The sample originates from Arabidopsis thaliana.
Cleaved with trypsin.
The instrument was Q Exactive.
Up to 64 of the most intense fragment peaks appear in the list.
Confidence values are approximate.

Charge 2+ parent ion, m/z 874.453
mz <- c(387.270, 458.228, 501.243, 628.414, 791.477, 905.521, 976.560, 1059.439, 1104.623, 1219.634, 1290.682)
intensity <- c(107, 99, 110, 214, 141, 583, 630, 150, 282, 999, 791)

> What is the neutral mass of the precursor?
1746.891 Da [(m/z − 1.00728) × 2].

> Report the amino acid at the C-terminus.
Arginine, i.e. R.

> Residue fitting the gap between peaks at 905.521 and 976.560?
The gap is 71.039, which matches alanine (A), residue mass 71.037.

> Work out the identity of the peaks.
387.270: y3; 458.228: b5; 628.414: y6; 791.477: y7; 905.521: y8; 976.560: y9; 1104.623: y10; 1219.634: y11; 1290.682: y12

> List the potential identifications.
{"ALSDAADQANYGLAVLR": 0.99}

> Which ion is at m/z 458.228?
m/z 458.228 is identified as b5, representing the first 5 residues (ALSDA), charge 1+.

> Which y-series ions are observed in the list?
y3, y6, y7, y8, y9, y10, y11 and y12.

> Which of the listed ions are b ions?
b5.